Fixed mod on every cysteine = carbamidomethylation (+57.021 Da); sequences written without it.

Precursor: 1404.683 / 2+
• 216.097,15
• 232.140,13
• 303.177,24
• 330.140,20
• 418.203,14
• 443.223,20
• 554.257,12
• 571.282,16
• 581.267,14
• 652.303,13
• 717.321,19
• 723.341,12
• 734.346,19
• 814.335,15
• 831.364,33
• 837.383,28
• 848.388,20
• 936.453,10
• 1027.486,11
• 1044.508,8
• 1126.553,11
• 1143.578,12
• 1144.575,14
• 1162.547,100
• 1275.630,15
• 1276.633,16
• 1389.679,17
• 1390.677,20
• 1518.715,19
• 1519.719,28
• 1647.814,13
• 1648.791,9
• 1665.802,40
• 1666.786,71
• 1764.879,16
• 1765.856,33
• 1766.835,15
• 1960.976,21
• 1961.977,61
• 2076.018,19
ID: TNNLQYNPVVFENLPEVNAAYDAGR
Probability correct: 99%
Modifications: none; Chemical formula: C124H186N34O41; Backbone bonds with an ion: 20 of 24; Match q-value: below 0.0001; Neutral mass: 2807.351 Da
Ion assignments: 232.140 -> y(2)+, 303.177 -> y(3)+, 418.203 -> y(4)+, 581.267 -> y(5)+, 652.303 -> y(6)+, 723.341 -> y(7)+, 837.383 -> y(8)+, 936.453 -> y(9)+, 1162.547 -> y(11)+, 1275.630 -> y(12)+, 1389.679 -> y(13)+, 1518.715 -> y(14)+, 1960.976 -> y(18)+, 216.097 -> b(2)+, 330.140 -> b(3)+, 443.223 -> b(4)+, 571.282 -> b(5)+, 734.346 -> b(6)+, 848.388 -> b(7)+, 1044.508 -> b(9)+, 1143.578 -> b(10)+, 554.257 -> b(5)-NH3+, 717.321 -> b(6)-NH3+, 831.364 -> b(7)-NH3+, 1027.486 -> b(9)-NH3+, 1126.553 -> b(10)-NH3+, 1144.575 -> b(10)+ M+1, 1276.633 -> y(12)+ M+1, 1390.677 -> y(13)+ M+1, 1519.719 -> y(14)+ M+1

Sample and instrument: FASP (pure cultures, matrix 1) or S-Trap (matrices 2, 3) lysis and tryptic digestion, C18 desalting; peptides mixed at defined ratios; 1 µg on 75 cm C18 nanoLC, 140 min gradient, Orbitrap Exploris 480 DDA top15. Digestion was done with trypsin. The mass spectrometer used was Orbitrap Exploris 480, with HCD as the fragmentation method.